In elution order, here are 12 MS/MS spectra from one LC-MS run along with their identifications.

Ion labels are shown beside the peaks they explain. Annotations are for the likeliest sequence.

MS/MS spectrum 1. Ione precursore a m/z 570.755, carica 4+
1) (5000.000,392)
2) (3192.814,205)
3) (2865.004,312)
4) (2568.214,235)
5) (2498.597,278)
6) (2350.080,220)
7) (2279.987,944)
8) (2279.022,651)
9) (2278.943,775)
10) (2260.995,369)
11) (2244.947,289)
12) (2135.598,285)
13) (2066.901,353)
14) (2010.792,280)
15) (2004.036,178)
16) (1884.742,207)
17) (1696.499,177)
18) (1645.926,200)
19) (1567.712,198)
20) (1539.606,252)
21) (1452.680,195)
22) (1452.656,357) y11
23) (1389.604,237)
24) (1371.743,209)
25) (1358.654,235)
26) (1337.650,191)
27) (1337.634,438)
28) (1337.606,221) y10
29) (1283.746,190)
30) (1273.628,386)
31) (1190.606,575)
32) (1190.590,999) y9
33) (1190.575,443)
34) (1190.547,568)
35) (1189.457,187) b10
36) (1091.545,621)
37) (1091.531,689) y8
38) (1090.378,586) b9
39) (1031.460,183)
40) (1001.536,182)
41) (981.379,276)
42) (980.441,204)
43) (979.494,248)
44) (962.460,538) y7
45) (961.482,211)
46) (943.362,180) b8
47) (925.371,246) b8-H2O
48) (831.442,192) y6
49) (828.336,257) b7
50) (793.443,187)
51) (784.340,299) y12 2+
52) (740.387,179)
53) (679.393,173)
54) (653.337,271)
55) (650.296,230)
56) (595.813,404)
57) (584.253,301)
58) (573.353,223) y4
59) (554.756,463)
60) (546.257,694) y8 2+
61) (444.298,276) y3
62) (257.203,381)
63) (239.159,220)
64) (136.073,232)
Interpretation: DPKNEEDDM[Oxidation]VEMEEERLR [confident]
Elemental formula: C90H146N26O39S2; Monoisotopic mass: 2278.9682 Da; Source protein: Nucleobindin-2 (NUCB2, P80303); Protein positions: 279-296; Protein's organism: Homo sapiens; Measured neutral mass: 2278.991 Da

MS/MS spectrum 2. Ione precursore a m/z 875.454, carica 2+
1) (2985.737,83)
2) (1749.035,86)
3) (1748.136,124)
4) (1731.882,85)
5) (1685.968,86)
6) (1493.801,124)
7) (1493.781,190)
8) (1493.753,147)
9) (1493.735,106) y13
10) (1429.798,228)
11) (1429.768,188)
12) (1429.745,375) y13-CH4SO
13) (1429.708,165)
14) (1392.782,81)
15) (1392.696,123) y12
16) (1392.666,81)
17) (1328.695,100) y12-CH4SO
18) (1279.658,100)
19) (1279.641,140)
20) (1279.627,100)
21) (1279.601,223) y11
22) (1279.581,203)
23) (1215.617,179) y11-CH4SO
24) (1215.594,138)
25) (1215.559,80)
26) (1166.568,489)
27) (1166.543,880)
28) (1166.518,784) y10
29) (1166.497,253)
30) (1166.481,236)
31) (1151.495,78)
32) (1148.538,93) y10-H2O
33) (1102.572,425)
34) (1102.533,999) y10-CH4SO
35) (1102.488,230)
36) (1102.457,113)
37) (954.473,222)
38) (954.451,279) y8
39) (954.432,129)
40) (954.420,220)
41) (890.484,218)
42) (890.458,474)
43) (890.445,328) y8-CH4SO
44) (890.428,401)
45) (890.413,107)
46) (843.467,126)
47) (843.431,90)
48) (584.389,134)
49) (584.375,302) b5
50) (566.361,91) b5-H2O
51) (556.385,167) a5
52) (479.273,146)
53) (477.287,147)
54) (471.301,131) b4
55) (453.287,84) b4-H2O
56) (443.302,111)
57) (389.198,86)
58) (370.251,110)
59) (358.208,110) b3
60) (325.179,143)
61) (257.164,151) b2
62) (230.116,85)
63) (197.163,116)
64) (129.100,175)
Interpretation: KQTIIPDYRNM[Oxidation]IGQG [fairly confident]
Elemental formula: C75H124N22O24S; Monoisotopic mass: 1748.8880 Da; Measured neutral mass: 1748.893 Da

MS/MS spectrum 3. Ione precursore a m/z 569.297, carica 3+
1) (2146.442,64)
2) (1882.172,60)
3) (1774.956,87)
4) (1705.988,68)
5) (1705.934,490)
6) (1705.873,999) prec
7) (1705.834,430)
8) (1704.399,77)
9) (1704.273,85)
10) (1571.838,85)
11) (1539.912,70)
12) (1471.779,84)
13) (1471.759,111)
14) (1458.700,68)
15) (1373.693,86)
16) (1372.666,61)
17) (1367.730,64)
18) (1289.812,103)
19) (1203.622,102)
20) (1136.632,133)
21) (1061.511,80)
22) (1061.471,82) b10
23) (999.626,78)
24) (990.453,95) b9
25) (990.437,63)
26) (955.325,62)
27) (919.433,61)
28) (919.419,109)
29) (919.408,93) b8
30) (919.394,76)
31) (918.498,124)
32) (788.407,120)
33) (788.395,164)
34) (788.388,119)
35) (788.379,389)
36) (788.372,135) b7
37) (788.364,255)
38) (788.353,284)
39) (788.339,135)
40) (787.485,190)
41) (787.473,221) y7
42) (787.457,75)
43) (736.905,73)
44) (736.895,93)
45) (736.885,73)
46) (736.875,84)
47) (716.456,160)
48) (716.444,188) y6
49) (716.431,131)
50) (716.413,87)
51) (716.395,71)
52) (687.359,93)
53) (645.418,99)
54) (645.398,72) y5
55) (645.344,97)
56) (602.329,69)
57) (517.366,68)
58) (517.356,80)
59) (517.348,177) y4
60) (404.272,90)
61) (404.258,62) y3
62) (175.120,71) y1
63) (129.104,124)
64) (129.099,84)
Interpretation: RSWTAADMAAQITKR [fairly confident]
Elemental formula: C72H120N24O22S; Monoisotopic mass: 1704.8730 Da; Measured neutral mass: 1704.869 Da

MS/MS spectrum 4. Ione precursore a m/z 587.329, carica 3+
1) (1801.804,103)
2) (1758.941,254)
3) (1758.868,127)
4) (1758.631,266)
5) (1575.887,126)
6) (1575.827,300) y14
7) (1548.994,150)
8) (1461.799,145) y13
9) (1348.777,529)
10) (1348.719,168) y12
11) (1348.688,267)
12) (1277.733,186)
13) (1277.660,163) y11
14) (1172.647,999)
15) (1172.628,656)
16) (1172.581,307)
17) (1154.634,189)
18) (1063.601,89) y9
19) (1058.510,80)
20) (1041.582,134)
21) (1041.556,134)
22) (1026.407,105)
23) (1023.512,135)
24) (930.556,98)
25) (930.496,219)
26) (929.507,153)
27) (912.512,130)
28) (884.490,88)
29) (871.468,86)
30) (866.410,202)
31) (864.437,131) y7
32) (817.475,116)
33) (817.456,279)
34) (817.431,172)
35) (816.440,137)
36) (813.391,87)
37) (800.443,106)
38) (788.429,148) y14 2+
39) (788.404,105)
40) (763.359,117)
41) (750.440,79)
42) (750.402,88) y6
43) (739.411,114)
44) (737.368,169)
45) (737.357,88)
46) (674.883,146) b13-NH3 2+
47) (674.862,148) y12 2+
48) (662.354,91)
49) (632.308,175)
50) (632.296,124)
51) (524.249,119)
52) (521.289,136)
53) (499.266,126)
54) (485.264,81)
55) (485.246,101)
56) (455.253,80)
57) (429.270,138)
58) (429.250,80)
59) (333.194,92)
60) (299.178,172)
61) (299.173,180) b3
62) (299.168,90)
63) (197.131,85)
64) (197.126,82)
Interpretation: LANIAVDKANLEIM[Oxidation]TK [fairly confident]
Elemental formula: C76H134N20O25S; Monoisotopic mass: 1758.9550 Da; Source protein: HLA class II histocompatibility antigen, DR alpha chain (HLA-DRA, P01903); Protein positions: 85-100; Protein's organism: Homo sapiens; Measured neutral mass: 1758.965 Da

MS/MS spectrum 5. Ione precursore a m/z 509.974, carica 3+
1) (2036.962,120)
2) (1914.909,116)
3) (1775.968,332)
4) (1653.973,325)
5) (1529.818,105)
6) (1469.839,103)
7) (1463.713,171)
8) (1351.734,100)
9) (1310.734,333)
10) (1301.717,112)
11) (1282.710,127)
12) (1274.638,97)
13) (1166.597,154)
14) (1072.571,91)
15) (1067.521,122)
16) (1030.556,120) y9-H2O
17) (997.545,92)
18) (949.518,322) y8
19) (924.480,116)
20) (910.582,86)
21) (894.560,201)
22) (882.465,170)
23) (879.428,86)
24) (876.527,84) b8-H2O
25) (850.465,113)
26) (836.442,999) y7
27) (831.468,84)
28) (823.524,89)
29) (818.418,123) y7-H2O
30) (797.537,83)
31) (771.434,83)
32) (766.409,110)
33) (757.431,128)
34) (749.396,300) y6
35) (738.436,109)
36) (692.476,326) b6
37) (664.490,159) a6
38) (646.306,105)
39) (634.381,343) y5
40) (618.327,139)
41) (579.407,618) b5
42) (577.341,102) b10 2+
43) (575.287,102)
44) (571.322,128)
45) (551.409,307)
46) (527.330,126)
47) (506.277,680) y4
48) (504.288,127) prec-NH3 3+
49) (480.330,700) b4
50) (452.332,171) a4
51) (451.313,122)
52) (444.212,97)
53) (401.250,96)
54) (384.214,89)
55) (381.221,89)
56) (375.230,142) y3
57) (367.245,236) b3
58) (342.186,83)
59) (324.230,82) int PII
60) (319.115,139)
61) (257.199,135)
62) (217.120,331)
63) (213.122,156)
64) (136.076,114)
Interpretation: RPIIVISDKMLRS [confident]
Elemental formula: C67H122N20O18S; Monoisotopic mass: 1526.8967 Da; Source protein: Tumor necrosis factor alpha-induced protein 3 (TNFAIP3, P21580); Protein positions: 205-217; Protein's organism: Homo sapiens; Measured neutral mass: 1526.900 Da

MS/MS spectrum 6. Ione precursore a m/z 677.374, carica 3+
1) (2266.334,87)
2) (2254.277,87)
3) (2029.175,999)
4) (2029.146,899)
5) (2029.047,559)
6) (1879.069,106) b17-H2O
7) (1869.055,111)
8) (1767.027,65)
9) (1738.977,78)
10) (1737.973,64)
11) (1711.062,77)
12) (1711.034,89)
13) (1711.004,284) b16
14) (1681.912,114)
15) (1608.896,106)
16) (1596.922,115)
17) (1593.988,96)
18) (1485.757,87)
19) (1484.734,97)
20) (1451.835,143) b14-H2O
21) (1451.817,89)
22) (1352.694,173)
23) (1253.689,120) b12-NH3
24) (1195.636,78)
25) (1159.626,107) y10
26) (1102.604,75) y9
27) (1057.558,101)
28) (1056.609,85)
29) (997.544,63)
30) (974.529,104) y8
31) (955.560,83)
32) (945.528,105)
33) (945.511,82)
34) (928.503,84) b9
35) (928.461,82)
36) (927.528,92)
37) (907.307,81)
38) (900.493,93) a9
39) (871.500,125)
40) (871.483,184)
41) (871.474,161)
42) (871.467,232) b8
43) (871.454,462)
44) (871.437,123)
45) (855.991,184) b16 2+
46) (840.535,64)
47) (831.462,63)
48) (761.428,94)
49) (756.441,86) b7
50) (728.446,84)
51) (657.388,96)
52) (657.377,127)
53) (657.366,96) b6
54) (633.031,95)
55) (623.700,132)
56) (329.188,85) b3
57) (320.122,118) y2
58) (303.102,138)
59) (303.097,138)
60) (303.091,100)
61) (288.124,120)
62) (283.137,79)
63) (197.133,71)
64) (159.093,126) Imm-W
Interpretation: ATRSIQVDGKTIKAQIWD [fairly confident]
Elemental formula: C89H148N26O28; Monoisotopic mass: 2029.0956 Da; Measured neutral mass: 2029.100 Da

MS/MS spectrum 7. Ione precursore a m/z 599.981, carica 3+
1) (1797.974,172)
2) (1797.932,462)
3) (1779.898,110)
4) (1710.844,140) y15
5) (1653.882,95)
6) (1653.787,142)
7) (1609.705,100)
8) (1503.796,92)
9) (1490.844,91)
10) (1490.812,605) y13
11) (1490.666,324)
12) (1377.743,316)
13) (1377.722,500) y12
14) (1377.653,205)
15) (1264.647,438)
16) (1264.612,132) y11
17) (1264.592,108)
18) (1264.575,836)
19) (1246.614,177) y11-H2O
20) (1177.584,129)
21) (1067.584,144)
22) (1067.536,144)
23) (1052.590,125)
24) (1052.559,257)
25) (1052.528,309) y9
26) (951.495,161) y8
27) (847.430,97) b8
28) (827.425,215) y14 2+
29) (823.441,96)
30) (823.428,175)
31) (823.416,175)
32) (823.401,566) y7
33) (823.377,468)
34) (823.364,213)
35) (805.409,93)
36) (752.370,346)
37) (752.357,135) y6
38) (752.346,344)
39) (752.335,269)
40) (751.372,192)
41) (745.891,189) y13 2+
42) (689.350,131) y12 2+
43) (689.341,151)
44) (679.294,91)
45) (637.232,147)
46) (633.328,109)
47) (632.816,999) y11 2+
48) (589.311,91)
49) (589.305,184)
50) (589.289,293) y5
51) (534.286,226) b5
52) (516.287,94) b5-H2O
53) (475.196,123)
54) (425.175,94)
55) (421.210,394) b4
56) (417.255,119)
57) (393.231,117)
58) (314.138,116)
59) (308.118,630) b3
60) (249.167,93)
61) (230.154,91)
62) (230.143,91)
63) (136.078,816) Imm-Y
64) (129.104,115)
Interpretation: SGYLLPDTKAYGDRIE [fairly confident]
Elemental formula: C80H124N20O27; Monoisotopic mass: 1796.8945 Da; Source protein: Endoplasmin (HSP90B1, P14625); Protein positions: 725-740; Protein's organism: Homo sapiens; Measured neutral mass: 1796.921 Da

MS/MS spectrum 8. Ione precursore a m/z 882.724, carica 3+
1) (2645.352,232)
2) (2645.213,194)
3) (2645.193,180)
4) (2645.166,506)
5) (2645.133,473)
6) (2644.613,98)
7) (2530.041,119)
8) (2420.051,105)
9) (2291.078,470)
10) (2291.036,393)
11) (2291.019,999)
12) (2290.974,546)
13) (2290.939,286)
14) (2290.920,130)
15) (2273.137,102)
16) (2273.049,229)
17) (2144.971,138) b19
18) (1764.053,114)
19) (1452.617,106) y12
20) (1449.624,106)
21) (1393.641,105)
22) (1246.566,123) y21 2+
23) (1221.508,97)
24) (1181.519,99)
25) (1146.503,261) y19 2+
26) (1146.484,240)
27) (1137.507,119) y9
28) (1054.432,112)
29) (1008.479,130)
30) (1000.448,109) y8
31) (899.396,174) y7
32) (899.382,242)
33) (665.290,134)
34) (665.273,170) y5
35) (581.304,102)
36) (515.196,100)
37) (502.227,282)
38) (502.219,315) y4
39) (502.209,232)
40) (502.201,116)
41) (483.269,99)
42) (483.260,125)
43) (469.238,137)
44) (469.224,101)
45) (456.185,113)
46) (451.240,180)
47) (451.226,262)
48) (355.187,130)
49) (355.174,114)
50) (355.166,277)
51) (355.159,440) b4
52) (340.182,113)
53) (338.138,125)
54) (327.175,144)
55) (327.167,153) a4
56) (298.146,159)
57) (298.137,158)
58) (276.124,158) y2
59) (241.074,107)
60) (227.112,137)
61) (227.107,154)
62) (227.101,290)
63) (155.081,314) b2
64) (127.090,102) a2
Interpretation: GPAEPELEEELEADHTPHYPEQE [fairly confident]
Elemental formula: C114H164N28O45; Monoisotopic mass: 2645.1405 Da; Source protein: Tumor necrosis factor receptor superfamily member 8 (TNFRSF8, P28908); Protein positions: 542-564; Protein's organism: Homo sapiens; Measured neutral mass: 2645.150 Da

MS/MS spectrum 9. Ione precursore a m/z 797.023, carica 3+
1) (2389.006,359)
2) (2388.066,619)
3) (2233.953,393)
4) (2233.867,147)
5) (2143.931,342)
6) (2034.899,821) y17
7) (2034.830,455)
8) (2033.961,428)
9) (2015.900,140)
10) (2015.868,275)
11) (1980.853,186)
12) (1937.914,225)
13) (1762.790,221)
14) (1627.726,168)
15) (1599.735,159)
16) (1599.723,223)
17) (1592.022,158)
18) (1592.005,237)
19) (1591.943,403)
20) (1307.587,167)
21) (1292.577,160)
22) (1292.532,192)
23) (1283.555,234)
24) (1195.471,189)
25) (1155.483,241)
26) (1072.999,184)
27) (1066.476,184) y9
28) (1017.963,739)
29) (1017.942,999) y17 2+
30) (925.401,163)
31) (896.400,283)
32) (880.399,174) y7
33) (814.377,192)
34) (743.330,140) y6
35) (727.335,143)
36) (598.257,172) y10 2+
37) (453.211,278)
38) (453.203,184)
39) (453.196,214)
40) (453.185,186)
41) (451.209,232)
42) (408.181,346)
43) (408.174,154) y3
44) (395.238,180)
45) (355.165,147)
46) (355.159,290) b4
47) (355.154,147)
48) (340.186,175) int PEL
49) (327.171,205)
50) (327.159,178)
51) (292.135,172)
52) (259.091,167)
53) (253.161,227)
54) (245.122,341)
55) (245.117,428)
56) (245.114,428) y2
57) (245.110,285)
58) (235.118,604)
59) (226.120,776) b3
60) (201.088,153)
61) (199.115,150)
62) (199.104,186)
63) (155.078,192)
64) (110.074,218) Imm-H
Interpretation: GPAEPELEEELEADHTPHYPE [fairly confident]
Elemental formula: C104H149N25O40; Monoisotopic mass: 2388.0394 Da; Source protein: Tumor necrosis factor receptor superfamily member 8 (TNFRSF8, P28908); Protein positions: 542-562; Protein's organism: Homo sapiens; Measured neutral mass: 2388.047 Da

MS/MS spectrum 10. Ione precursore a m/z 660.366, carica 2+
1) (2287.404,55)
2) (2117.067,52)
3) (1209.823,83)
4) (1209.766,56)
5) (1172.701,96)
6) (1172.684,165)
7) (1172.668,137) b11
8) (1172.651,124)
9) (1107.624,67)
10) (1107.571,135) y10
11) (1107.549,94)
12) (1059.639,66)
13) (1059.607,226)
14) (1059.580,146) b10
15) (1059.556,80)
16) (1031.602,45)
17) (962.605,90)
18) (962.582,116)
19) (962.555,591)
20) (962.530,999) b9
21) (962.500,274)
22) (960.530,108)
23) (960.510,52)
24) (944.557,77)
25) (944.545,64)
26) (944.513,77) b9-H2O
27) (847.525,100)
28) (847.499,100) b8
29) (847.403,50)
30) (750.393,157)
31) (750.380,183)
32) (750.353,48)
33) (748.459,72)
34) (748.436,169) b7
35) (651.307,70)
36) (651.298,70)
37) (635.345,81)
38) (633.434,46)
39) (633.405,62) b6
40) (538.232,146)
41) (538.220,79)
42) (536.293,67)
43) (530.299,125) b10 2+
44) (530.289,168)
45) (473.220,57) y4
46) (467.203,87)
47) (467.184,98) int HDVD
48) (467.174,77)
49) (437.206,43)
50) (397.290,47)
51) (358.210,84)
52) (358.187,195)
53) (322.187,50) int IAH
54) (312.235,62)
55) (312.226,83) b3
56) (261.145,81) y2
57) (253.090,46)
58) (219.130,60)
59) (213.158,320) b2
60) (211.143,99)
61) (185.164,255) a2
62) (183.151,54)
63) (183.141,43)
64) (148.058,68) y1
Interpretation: LVVIAHDVDPIE [confident]
Elemental formula: C60H98N14O19; Monoisotopic mass: 1318.7133 Da; Source protein: Large ribosomal subunit protein eL8 (RPL7A, P62424); Protein positions: 154-165; Protein's organism: Homo sapiens; Measured neutral mass: 1318.717 Da

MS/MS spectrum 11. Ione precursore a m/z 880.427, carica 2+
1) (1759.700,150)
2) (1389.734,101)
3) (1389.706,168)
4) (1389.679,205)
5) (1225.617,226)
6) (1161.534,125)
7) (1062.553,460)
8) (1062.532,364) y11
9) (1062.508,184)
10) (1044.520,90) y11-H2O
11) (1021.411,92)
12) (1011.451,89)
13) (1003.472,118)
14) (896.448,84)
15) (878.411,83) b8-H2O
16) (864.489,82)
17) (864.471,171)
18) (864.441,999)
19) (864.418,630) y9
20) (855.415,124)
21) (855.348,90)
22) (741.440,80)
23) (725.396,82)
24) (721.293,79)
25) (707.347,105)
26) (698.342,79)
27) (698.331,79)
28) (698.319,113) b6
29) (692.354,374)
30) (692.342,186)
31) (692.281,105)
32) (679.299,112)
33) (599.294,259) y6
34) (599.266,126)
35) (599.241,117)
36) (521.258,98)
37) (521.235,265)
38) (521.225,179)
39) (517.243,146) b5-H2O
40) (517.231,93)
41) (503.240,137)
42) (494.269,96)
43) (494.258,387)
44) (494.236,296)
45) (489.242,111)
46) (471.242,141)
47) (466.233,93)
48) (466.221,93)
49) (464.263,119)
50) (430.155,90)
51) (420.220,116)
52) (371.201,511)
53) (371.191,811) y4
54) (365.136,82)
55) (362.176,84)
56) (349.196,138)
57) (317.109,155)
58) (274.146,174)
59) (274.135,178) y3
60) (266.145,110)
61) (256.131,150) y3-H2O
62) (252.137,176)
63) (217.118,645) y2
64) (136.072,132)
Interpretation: AVNSYYPTPPAPMPGPT [fairly confident]
Elemental formula: C81H118N18O24S; Monoisotopic mass: 1758.8287 Da; Source protein: Lipopolysaccharide-induced tumor necrosis factor-alpha factor (LITAF, Q99732); Protein positions: 28-44; Protein's organism: Homo sapiens; Measured neutral mass: 1758.839 Da

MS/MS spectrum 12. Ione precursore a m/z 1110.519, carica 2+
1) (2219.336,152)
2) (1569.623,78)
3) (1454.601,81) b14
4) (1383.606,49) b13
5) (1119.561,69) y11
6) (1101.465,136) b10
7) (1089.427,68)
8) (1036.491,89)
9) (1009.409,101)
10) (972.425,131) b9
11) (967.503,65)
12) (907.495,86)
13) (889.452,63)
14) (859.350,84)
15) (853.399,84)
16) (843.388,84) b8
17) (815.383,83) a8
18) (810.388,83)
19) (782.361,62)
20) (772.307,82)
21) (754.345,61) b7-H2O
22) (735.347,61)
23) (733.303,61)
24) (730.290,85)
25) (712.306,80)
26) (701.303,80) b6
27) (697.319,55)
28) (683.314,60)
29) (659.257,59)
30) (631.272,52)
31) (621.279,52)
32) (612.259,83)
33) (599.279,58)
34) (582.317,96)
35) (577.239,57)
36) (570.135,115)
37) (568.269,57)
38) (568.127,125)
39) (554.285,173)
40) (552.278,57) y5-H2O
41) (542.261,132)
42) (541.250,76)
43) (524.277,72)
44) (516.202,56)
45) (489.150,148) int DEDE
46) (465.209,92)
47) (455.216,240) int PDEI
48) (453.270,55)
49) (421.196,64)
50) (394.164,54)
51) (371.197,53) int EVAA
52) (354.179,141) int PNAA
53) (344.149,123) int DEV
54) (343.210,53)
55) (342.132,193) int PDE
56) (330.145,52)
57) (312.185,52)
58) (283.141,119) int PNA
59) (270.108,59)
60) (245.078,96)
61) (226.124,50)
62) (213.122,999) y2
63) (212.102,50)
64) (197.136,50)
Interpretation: IDEDEVAAEEPNAAVPDEIPP [fairly confident]
Elemental formula: C95H146N22O39; Monoisotopic mass: 2219.0118 Da; Source protein: Heat shock protein HSP 90-beta (HSP90AB1, P08238); Protein positions: 690-710; Protein's organism: Homo sapiens; Measured neutral mass: 2219.023 Da

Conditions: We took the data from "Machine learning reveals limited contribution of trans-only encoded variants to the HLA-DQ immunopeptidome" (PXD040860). The origin of the sample is Homo sapiens. The sample: run type: fraction series; strain: IHW09023; material: HLA-homozygous B lymphoblastoid cells; medium: RPMI with 15% fetal bovine serum and sodium pyruvate; extract: HLA-DQ-bound peptides (SPVL3 antibody affinity eluate); fraction: RP-HPLC fraction 21. Protease treatment was omitted before the peptides were measured. The mass spectrometer was TripleTOF 5600.